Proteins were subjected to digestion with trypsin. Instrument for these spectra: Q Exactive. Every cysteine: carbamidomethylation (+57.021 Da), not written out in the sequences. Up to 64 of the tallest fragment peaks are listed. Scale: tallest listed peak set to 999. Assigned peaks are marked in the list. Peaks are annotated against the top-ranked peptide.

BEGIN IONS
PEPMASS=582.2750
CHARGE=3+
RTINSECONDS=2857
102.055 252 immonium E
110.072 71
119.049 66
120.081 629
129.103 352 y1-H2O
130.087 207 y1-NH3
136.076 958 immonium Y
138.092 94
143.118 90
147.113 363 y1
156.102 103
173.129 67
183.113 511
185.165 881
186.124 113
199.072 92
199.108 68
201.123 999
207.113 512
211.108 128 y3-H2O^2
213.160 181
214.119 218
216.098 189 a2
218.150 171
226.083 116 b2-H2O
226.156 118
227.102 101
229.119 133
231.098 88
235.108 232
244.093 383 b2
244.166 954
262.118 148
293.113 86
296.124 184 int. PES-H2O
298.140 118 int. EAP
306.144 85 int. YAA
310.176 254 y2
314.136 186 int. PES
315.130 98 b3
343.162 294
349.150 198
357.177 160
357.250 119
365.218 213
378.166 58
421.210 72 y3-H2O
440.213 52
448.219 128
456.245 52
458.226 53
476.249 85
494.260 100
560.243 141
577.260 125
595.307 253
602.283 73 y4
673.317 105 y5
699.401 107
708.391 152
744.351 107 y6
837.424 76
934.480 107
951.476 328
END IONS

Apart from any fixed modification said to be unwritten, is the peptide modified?
None.

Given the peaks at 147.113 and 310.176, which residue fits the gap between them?
Observed difference: 163.063. Matching residue: tyrosine (Y). Residue mass: 163.063.

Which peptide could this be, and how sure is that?
NEAPESPLYAAYEYK
Confidence in the match: 99%

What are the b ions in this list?
b2 and b3.